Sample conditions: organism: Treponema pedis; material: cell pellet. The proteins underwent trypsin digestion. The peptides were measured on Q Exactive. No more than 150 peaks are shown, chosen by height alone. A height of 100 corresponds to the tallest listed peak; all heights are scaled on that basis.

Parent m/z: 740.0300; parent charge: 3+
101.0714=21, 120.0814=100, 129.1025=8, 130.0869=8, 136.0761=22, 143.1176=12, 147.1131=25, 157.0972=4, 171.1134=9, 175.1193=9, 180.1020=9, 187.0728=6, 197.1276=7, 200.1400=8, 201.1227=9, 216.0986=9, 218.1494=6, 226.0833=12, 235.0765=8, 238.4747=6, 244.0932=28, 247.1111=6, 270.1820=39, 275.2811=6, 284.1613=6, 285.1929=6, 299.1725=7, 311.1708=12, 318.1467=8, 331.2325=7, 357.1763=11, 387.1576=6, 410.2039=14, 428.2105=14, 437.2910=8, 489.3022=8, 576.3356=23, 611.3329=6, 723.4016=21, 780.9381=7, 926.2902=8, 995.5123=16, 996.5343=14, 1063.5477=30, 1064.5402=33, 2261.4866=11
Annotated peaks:
mz,ion
101.0714,imm Q
120.0814,imm F
129.1025,y1-H2O
130.0869,y1-NH3
143.1176,AV-CO internal
147.1131,y1
157.0972,VG internal
171.1134,AV internal
200.1400,y2-H2O
201.1227,y2-NH3
216.0986,a2
218.1494,y2
226.0833,b2-H2O
235.0765,M(ox)S internal
244.0932,b2
247.1111,VM(ox) internal
299.1725,NIA internal
318.1467,AVM(ox) internal
331.2325,y3
357.1763,b3
410.2039,b4-H2O
428.2105,b4
489.3022,y5
576.3356,y6
723.4016,y7
995.5123,y10
Ranking: {"ENIAVM(ox)STDFVGSQFSSALAK": 0.99}
Modified residues: oxidation on M6
Molecular formula: C96H152N24O34S
Theoretical neutral mass: 2217.0623 Da
Precursor mass error: +2.6 ppm
Cleavages seen: 10 of 20
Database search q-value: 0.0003
Measured neutral mass: 2217.068 Da
Residues the ladder does not order: E1-N2, V5-V11, G12-Q14, S17-A18